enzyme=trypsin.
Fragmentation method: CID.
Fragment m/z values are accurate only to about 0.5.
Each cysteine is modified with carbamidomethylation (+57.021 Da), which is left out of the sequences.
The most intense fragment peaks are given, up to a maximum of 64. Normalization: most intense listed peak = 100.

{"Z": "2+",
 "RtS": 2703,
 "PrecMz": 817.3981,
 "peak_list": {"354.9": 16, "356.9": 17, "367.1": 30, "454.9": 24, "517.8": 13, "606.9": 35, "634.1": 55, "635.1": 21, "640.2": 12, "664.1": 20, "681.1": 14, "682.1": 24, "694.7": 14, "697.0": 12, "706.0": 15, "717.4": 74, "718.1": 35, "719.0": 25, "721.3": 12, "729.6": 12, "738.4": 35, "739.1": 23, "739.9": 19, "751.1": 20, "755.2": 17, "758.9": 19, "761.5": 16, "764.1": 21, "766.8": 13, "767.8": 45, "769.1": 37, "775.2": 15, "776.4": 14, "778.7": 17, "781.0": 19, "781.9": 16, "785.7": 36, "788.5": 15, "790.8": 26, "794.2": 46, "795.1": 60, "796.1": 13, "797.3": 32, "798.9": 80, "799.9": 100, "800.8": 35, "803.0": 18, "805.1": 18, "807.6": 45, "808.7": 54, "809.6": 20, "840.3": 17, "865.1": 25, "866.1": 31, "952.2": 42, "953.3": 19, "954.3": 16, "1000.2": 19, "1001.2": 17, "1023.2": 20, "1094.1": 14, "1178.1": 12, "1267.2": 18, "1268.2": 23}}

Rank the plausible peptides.
EAPLEAASACPGIYGK (very high)

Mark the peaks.
367.1	y(3)
634.1	y(6)
635.1	y(6) isotope
664.1	b(7)-18
682.1	b(7)
717.4	y(14)^2
751.1	b(8)-18
769.1	b(8)
794.2	y(7)
840.3	b(9)
865.1	y(8)
952.2	y(9)
953.3	y(9) isotope
1000.2	b(10)
1023.2	y(10)

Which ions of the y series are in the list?
y3, y6, y7, y8, y9, y10 and y14.

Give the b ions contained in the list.
b7, b8, b9 and b10.